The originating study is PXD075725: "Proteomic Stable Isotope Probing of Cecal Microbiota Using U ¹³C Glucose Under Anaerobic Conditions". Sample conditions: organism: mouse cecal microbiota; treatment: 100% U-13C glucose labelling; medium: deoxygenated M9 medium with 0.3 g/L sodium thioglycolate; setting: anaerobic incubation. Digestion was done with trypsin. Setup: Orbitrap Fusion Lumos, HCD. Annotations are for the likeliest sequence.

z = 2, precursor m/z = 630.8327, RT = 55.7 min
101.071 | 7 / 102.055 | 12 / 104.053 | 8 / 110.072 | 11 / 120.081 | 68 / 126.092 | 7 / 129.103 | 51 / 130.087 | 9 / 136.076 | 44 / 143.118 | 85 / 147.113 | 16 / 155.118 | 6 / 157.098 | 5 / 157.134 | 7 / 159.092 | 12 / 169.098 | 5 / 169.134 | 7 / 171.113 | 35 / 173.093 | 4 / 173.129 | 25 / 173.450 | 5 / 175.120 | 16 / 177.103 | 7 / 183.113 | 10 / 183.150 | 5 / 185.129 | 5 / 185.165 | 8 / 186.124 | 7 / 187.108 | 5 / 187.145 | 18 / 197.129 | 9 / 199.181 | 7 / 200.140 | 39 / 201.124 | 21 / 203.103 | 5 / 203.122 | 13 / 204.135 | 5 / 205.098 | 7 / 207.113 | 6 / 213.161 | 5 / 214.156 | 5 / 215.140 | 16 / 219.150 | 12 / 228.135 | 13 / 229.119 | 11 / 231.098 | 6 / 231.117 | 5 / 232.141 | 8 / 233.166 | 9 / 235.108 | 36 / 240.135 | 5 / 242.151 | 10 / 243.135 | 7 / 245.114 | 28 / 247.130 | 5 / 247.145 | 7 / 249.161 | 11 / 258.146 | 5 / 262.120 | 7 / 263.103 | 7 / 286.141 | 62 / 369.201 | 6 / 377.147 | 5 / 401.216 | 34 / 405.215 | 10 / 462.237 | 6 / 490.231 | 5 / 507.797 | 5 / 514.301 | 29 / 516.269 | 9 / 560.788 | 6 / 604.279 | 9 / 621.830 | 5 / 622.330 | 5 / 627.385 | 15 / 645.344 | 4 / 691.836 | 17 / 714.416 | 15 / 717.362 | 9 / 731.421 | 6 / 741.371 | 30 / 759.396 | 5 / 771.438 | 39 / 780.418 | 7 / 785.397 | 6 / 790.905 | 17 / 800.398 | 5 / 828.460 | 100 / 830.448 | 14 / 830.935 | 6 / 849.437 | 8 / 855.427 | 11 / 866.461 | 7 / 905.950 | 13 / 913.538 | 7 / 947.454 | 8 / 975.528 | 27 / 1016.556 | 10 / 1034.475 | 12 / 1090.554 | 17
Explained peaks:
102.055 → imm(E)
120.081 → imm(F)
143.118 → a2
171.113 → b2
173.129 → internal SL-CO
177.103 → internal FG-CO
183.113 → internal SL-H2O
201.124 → internal SL
205.098 → internal FG
229.119 → internal LD
235.108 → internal DF-CO
245.114 → y2
258.146 → a3
262.120 → internal FGG
263.103 → internal DF
286.141 → b3
377.147 → internal DFGG
401.216 → y3
462.237 → a5
490.231 → b5
514.301 → y4
621.830 → precursor-H2O++
622.330 → precursor-H2O++ 13C
627.385 → y5
714.416 → y6
771.438 → y7
828.460 → y8
975.528 → y9
1016.556 → b10
1090.554 → y10
Shortlist:
1. GLDFGGSLIRPE: very high
PTMs: none